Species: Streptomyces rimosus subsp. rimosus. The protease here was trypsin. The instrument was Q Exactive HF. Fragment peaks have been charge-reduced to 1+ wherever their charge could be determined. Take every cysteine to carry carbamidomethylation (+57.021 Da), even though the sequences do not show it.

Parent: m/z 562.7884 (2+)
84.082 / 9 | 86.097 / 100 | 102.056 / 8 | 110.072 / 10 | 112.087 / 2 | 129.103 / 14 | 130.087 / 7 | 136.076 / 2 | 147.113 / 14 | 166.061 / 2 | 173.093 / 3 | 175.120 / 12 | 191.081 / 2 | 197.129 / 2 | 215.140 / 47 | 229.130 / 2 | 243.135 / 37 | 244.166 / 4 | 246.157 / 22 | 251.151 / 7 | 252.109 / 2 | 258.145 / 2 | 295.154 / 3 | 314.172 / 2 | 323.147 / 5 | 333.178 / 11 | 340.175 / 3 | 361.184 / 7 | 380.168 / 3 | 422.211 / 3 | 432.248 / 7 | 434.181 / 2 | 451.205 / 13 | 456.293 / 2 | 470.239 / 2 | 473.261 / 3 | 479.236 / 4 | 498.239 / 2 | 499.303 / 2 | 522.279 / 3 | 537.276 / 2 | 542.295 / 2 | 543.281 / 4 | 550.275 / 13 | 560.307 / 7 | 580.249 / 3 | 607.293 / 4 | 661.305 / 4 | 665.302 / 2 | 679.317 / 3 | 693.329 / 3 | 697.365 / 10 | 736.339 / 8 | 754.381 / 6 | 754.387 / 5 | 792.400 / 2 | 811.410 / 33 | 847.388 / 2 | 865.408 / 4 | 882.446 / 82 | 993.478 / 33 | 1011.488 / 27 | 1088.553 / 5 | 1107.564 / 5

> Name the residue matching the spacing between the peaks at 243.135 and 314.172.
The two peaks differ by 71.037; this matches alanine (A), residue mass 71.037.

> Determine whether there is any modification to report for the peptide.
None.

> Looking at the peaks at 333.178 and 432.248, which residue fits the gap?
The match is valine (V): gap 99.070, residue mass 99.068.

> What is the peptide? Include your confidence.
{"IEAGGHQVGEK": "firm"}

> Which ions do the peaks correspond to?
84.08 [imm K-17], 86.10 [imm L/I], 102.06 [imm E], 110.07 [imm H], 129.10 [y(1)-18], 130.09 [y(1)-17], 147.11 [y(1)], 215.14 [a(2)], 243.14 [b(2)], 252.11 [internal-GGH], 258.15 [y(2)-18], 314.17 [b(3)], 323.15 [internal-GHQ], 333.18 [y(3)], 380.17 [internal-GGHQ], 432.25 [y(4)], 542.30 [y(5)-18], 543.28 [y(5)-17], 560.31 [y(5)], 693.33 [b(7)], 697.37 [y(6)], 754.39 [y(7)], 792.40 [b(8)], 811.41 [y(8)], 882.45 [y(9)], 993.48 [y(10)-18], 1011.49 [y(10)]

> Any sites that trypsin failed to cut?
None.

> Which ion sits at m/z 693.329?
m/z 693.329 corresponds to b(7), i.e. the first 7 residues (IEAGGHQ), charge 1+.